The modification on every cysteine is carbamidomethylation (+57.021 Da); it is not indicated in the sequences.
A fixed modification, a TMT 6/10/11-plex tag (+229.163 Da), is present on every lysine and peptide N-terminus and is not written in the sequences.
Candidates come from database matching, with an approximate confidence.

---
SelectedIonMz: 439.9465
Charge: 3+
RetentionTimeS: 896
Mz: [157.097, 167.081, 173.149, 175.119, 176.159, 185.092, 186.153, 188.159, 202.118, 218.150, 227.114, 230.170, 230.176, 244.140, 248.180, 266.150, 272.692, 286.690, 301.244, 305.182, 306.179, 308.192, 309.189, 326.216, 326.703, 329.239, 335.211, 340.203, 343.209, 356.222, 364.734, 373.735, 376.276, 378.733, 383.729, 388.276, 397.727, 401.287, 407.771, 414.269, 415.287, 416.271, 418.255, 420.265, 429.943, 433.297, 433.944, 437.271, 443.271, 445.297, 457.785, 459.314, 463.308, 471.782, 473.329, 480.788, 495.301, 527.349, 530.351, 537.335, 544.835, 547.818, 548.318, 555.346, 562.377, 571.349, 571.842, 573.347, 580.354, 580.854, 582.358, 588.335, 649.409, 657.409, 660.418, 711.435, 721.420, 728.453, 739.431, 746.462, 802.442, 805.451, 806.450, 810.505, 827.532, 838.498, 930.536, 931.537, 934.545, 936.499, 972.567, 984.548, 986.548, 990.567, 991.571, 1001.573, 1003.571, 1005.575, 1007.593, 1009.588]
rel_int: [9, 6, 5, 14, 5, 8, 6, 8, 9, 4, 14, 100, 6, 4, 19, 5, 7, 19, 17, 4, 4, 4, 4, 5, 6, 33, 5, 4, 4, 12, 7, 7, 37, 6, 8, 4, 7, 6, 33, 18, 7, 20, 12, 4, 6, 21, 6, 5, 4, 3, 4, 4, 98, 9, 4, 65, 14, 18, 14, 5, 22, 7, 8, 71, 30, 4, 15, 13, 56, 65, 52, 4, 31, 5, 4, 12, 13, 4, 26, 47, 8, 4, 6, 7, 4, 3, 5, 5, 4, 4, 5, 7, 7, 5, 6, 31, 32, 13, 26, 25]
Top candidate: VSRPSVSK, 99%
Modified residues: only the fixed ones
Calculated monoisotopic mass: 1316.8182 Da
Matched intensity: 40%
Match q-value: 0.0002
Observed mass: 1316.818 Da
Labelled peaks: 376.276 y1, 463.308 y2, 562.377 y3, 649.409 y4, 746.462 y5, 373.735 y5++, 495.301 y7++, 329.239 b1, 416.271 b2, 286.690 b3++, 378.733 b5++, 471.782 b7++, 445.297 y2-H2O, 728.453 y5-H2O, 443.271 y6-NH3++, 972.567 y7-NH3, 555.346 b3-NH3, 326.703 b4-NH3++, 739.431 b5-NH3, 838.498 b6-NH3, 301.244 a1, 388.276 a2, 433.944 precursor-H2O+++, 230.170 tag ion

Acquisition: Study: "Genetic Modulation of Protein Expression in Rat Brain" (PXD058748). The sample was taken from Rattus norvegicus. Sample details: material: whole brain. Proteolytic enzyme: trypsin. Instrument and fragmentation method: Orbitrap Fusion, HCD.